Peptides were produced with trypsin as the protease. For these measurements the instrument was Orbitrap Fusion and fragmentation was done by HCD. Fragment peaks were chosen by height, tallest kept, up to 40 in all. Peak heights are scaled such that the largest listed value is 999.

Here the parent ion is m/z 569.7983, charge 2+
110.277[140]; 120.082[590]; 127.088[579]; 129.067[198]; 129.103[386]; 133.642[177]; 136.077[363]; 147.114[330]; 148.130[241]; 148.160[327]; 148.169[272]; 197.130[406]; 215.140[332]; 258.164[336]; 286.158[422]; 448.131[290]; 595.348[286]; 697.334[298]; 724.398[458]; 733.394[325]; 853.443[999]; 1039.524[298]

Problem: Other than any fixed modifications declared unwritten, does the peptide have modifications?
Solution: No, none to report.

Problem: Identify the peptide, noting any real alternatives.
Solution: VWEEFTSLK
P(correct): 99%
Competing matches: nothing close

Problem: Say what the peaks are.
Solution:
147.114 y1
595.348 y5
724.398 y6
853.443 y7
1039.524 y8
286.158 b2
129.103 y1-H2O
258.164 a2
120.082 immonium F

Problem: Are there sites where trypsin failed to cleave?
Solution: No site was missed.

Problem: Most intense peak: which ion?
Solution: m/z 853.443 is labelled y7, which refers to the last 7 residues (EEFTSLK), charge 1+.

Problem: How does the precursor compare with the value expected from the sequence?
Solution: The m/z should be 569.7926 in theory, so the error is +10.0 ppm.

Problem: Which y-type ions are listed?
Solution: y1, y5, y6, y7 and y8.